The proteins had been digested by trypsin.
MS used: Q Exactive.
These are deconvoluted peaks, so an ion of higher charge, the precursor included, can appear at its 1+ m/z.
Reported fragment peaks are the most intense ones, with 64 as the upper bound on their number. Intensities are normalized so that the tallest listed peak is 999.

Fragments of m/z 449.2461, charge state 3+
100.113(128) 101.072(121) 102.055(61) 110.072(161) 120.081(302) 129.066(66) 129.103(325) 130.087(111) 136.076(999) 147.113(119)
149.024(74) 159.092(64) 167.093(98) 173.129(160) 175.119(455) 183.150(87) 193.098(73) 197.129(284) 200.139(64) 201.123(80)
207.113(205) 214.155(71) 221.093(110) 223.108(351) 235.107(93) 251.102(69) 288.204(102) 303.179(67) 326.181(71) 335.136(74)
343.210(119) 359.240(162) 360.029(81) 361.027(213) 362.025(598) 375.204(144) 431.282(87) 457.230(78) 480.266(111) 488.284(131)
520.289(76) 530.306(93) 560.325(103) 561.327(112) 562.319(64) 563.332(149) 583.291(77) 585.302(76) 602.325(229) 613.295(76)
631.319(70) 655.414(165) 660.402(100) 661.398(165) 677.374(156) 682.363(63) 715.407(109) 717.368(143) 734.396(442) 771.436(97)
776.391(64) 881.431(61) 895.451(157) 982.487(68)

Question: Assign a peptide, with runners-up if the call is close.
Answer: KWSTQLNEAIR
Assignment confidence: 0.99

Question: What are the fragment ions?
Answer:
m/z 175.119: y1
m/z 602.325: y5
m/z 359.240: y3
m/z 488.284: y4
m/z 101.072: immonium Q
m/z 715.407: y6
m/z 288.204: y2
m/z 585.302: y5-NH3
m/z 193.098: b3-NH3++
m/z 631.319: b5
m/z 159.092: immonium W
m/z 102.055: immonium E

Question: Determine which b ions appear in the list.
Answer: b5.

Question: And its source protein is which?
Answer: Coatomer subunit gamma (Tb11.01.3740, Q382Z1), residues 177 to 187.

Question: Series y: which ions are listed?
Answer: y1, y2, y3, y4, y5 and y6.